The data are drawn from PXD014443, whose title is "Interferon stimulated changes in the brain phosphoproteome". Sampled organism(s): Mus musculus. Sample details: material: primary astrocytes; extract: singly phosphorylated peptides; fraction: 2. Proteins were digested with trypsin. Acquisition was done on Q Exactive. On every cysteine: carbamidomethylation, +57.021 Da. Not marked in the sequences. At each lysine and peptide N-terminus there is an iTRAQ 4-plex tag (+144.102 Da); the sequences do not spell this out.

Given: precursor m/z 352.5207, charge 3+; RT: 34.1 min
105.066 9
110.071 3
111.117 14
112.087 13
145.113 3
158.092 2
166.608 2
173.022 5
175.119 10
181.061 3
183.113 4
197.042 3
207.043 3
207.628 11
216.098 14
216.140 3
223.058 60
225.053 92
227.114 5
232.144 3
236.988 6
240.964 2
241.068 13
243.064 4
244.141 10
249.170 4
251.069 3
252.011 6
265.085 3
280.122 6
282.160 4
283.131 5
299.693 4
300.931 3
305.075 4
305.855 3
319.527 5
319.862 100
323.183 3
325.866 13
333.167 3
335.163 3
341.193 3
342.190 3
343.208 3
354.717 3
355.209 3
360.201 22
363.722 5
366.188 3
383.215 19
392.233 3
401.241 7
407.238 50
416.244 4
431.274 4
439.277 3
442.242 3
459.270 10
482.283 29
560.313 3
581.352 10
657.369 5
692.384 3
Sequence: SQVVRS[Phospho]R
Posterior probability: 0.99
Modifications: phosphorylation on S6 | Error: -0.4 ppm | Bonds covered: 4 of 6 | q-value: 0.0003 | Protein: Small glutamine-rich tetratricopeptide repeat-containing protein alpha (Sgta, Q8BJU0) | Protein's organism: Mus musculus | Measured neutral mass: 1054.540 Da
Peaks accounted for: [(112.087, "imm(R-17)"), (158.092, "y1-17"), (175.119, "y1"), (232.144, "b1"), (244.141, "y2-98"), (299.693, "y5-98^2"), (319.862, "precursor-98^3"), (342.190, "b2-18"), (360.201, "b2"), (363.722, "y6-98^2"), (392.233, "b6-98^2"), (431.274, "a3"), (442.242, "b3-17"), (459.270, "b3")]